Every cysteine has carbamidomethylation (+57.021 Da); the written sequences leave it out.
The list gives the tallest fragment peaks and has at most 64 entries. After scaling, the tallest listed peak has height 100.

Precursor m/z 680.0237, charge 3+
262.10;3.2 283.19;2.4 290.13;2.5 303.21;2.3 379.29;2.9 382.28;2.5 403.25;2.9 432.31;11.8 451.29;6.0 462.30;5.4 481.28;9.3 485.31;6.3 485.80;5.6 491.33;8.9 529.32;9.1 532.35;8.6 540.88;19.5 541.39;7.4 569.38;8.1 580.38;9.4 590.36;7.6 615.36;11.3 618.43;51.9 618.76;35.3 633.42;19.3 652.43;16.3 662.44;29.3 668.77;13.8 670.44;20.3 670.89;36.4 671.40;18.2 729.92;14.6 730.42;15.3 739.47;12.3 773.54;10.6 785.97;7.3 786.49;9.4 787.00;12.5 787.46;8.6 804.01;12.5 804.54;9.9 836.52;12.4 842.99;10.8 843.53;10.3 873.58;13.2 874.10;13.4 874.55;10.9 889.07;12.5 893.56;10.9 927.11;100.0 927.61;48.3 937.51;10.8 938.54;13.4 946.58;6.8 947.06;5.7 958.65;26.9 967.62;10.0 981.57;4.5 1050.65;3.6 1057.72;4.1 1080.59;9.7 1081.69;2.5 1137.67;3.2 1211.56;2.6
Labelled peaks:
* 262.10 = y2
* 283.19 = b3
* 379.29 = b4-H2O
* 432.31 = y4
* 451.29 = y8++
* 491.33 = b9++
* 529.32 = y10++
* 540.88 = b10++
* 569.38 = b11++
* 618.43 = y17+++
* 633.42 = b12++
* 730.42 = b14-H2O++
* 739.47 = b14++
* 773.54 = y7
* 804.01 = b15++
* 889.07 = b17++
* 927.11 = y17++
* 937.51 = b18-H2O++
* 946.58 = b18++
* 958.65 = y9
* 981.57 = b9
* 1057.72 = y10
* 1080.59 = b10
* 1081.69 = b10 13C
* 1137.67 = b11
Hits:
1) NAPNELRDAVGQVIEGLDK: 0.99
PTMs: none
Molecular formula: C86H144N26O31
Calculated mass: 2037.0491 Da
Precursor error: +0.1 ppm
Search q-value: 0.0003
Source protein: 2,3,4,5-tetrahydropyridine-2,6-dicarboxylate N-succinyltransferase (dapD, A0A1E7YQ17)
Residues: 22-40

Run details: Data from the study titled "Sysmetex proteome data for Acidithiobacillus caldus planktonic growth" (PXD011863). Sampled organism(s): Acidithiobacillus caldus. Sample conditions: material: planktonic cells. The digesting enzyme was trypsin. Mass spectrometer used: LTQ Orbitrap Elite. Fragment tolerance: 0.5 m/z.